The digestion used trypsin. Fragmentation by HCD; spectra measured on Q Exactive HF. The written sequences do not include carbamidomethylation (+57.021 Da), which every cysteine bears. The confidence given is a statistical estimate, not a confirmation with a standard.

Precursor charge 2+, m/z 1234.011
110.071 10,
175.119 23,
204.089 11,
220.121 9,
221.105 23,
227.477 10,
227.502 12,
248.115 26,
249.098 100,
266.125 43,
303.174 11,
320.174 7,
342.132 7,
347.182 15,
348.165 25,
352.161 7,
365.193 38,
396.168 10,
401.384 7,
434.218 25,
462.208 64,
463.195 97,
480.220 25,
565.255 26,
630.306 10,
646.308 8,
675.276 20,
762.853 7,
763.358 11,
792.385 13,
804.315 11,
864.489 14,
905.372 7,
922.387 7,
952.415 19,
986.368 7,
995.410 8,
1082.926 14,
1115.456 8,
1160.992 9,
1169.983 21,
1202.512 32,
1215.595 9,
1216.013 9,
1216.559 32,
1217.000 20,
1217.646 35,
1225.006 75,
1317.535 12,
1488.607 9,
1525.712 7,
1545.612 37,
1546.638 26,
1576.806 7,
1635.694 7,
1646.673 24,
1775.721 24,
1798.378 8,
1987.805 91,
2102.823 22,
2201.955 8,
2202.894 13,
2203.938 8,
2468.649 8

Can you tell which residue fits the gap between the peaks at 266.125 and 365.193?
That is a gap of 99.068, so it matches valine (V) (residue mass 99.068).

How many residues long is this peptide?
The peptide has 21 residues.

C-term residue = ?
R = arginine.

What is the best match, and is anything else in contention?
1. QHVDPDETGGNDSYCNLMMQR (99%)

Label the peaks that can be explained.
110.071: immonium H
175.119: y1
248.115: b2-18
249.098: b2-17
266.125: b2
303.174: y2
342.132: internal PDE
347.182: b3-18
348.165: b3-17
352.161: internal HVD
365.193: b3
434.218: y3
462.208: b4-18
463.195: b4-17
480.220: b4
565.255: y4
675.276: b6-17
792.385: y6
804.315: b7-17
905.372: b8-17
922.387: b8
952.415: y7
1082.926: b19^2
1169.983: y20^2
1202.512: y9
1225.006: precursor-18^2
1317.535: y10
1488.607: y12
1545.612: y13
1646.673: y14
1775.721: y15
1987.805: y17
2102.823: y18

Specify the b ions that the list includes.
b2, b3, b4, b8 and b19.

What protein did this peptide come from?
Ribonuclease 4 (RNASE4, P15467), residues 39 to 59.

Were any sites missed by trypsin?
Zero.